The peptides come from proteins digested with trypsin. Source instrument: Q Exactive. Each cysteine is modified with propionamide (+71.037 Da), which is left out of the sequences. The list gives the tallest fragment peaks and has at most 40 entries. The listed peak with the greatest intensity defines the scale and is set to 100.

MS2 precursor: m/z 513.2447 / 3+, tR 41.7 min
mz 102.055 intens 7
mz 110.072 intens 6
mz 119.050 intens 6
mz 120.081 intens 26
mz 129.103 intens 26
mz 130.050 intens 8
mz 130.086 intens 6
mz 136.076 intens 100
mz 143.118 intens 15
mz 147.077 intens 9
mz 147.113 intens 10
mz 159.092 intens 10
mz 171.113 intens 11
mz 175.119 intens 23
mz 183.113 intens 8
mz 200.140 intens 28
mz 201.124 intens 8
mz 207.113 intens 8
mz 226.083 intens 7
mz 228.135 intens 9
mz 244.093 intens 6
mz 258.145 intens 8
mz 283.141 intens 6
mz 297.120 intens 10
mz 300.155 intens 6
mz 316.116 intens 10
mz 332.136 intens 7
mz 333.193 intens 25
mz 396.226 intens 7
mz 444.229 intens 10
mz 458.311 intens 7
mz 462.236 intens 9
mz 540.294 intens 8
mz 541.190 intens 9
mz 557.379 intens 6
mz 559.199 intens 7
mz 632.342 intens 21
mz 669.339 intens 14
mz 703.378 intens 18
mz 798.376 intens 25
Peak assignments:
- y1, 147.113
- y2, 333.193
- y3, 462.236
- y5, 632.342
- y6, 703.378
- b2, 244.093
- b5, 559.199
- y1-H2O, 129.103
- y1-NH3, 130.086
- y3-H2O, 444.229
- b2-H2O, 226.083
- b3-H2O, 297.120
- b5-H2O, 541.190
- a1, 102.055
- internal-GI-CO, 143.118
- internal-GI, 171.113
- internal-GIE, 300.155
- internal-AED, 316.116
- imm Y, 136.076
- imm W, 159.092
Interpretation: ENAEDIYAGIEWK [very strong, 99%]
Mods: none
Formula: C69H100N16O24
Calculated monoisotopic mass: 1536.7096 Da
Intensity explained: 59%
Bonds covered: 7 of 12
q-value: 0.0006
Neutral mass: 1536.712 Da
Order not fixed by the main ion series: E1-N2, A3-D5, I6-Y7, G9-I10